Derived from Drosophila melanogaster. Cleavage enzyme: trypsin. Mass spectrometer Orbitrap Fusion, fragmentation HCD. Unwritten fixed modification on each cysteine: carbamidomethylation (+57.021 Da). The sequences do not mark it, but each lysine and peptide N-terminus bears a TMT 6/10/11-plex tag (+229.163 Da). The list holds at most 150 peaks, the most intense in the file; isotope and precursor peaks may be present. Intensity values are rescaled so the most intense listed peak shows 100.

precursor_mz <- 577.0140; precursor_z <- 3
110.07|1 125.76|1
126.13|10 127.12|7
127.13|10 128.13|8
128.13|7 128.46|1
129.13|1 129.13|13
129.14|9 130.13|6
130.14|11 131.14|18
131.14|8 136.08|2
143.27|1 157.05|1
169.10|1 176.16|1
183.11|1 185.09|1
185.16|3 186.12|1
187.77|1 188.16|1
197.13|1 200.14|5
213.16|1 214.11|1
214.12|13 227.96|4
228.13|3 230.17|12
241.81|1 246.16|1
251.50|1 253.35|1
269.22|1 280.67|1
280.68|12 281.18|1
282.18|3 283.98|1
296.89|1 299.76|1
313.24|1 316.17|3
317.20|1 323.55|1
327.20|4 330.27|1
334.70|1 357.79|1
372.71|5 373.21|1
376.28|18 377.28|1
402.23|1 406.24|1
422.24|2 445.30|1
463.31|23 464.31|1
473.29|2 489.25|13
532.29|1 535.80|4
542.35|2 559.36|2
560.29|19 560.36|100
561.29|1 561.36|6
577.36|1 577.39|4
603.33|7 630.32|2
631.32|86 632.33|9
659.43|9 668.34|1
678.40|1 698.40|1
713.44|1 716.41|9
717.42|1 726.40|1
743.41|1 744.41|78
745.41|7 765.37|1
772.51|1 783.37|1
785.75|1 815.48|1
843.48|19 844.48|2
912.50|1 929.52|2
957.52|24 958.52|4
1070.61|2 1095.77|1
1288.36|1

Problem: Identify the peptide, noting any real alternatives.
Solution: SGDAAIVNLVPSK
How sure: 0.99

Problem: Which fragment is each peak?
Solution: 376.28 [y1] | 463.31 [y2] | 560.36 [y3] | 280.68 [y3²⁺] | 659.43 [y4] | 772.51 [y5] | 317.20 [b1] | 489.25 [b3] | 560.29 [b4] | 631.32 [b5] | 744.41 [b6] | 843.48 [b7] | 957.52 [b8] | 1070.61 [b9] | 445.30 [y2-H2O] | 542.35 [y3-H2O] | 698.40 [y12-NH3²⁺] | 726.40 [b6-H2O] | 532.29 [a4] | 603.33 [a5] | 716.41 [a6] | 815.48 [a7] | 929.52 [a8] | 185.09 [int. PS] | 185.16 [int. IV-CO] | 186.12 [int. VN-CO] | 197.13 [int. VP] | 200.14 [int. NL-CO] | 213.16 [int. IV] | 214.12 [int. VN] | 228.13 [int. NL] | 327.20 [int. IVN] | 230.17 [whole tag] | 126.13 [tag reporter] | 127.12 [tag reporter] | 127.13 [tag reporter] | 128.13 [tag reporter] | 128.13 [tag reporter] | 129.13 [tag reporter] | 129.13 [tag reporter] | 129.14 [tag reporter] | 130.13 [tag reporter] | 130.14 [tag reporter] | 131.14 [tag reporter] | 131.14 [tag reporter] | 281.18 [y3²⁺ isotope] | 377.28 [y1 isotope] | 464.31 [y2 isotope] | 561.29 [b4 isotope] | 561.36 [y3 isotope] | 632.33 [b5 isotope] | 717.42 [a6 isotope] | 745.41 [b6 isotope] | 844.48 [b7 isotope] | 958.52 [b8 isotope]